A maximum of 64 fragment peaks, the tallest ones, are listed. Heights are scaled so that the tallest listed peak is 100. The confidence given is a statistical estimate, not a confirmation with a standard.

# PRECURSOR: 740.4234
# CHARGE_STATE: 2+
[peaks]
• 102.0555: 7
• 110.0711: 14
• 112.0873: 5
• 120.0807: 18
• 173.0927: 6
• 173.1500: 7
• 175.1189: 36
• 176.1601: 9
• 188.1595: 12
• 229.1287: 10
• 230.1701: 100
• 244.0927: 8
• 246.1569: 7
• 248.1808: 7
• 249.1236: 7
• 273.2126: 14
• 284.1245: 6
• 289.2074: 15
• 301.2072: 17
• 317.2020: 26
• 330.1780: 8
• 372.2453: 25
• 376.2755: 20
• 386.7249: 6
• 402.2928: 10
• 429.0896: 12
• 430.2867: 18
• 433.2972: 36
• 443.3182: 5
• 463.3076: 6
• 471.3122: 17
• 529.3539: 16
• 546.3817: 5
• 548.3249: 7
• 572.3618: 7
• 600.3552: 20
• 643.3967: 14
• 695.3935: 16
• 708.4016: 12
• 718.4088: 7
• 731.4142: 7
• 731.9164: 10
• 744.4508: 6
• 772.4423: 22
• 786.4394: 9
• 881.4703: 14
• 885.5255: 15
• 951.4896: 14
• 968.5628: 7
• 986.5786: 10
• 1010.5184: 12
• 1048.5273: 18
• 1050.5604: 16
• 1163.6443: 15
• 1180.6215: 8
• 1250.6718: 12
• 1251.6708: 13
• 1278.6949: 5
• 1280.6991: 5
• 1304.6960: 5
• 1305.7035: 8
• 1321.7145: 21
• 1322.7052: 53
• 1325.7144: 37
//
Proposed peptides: {"(+229.16)-SLVNELTFTAR": "99%"}
Elemental formula: C63[13C]4H111N16[15N]O20
Calculated monoisotopic mass: 1478.8296 Da
Error: +1.8 ppm
Explained intensity: 45%
Bonds covered: 9 of 10
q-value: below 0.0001
Protein match: Delta(3,5)-Delta(2,4)-dienoyl-CoA isomerase, mitochondrial (Ech1, Q62651)
Location: 219-229
Protein's organism: Rattus norvegicus
Stretches of unproven order: F8-T9
Peak annotations:
y1 175.12
y2 246.16
y6 708.40
y8 951.49
y9 1050.56
y10 1163.64
b1 317.20
b2 430.29
b3 529.35
b4 643.40
b5 772.44
b6 885.53
b7 986.58
y2-NH3 229.13
y3-NH3 330.18
b7-H2O 968.56
a1 289.21
a2 402.29
a5 744.45
p-H2O++ 731.41
p-NH3++ 731.92
imm E 102.06
imm R-NH3 112.09
imm F 120.08
tag ion 230.17

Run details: Organism of origin: Rattus norvegicus. The protease used was trypsin. The mass spectrometer was LTQ Orbitrap Elite.